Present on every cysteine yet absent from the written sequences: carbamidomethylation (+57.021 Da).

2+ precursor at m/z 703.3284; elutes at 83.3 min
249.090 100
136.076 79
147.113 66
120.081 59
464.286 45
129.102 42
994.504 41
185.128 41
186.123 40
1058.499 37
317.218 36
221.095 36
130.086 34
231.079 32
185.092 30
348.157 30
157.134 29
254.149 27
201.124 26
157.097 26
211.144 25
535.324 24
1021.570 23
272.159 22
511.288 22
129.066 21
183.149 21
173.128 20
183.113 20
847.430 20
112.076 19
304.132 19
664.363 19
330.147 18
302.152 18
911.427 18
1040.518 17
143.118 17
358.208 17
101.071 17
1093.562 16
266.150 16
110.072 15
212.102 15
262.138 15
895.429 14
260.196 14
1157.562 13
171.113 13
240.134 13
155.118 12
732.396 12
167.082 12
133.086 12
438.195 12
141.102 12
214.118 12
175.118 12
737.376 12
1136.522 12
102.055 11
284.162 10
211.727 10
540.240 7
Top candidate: M(+15.99)TVYDNMAFGLK (0.99)
PTMs: oxidation on M1
Molecular formula: C62H96N14O19S2
Calculated monoisotopic mass: 1404.6418 Da
Precursor mass error: +0.3 ppm
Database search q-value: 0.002
Residues the ladder does not order: M1-T2, D5-M7
Fragment matches:
120.081: immonium F
129.102: y1-H2O
130.086: y1-NH3
136.076: immonium Y
143.118: internal GL-CO
147.113: y1
171.113: internal GL
173.128: internal TV-CO
183.113: internal TV-H2O
185.092: b2-CH4SO
201.124: internal TV
221.095: a2
231.079: b2-H2O
249.090: b2
260.196: y2
284.162: b3-CH4SO
317.218: y3
330.147: b3-H2O
348.157: b3
464.286: y4
535.324: y5
895.429: y8
1058.499: y9
1157.562: y10

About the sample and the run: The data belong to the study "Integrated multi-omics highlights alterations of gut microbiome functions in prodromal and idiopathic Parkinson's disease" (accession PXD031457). Conditions of this sample: organism: human gut metagenome; material: feces. Proteins were digested with trypsin. Spectra from Q Exactive HF.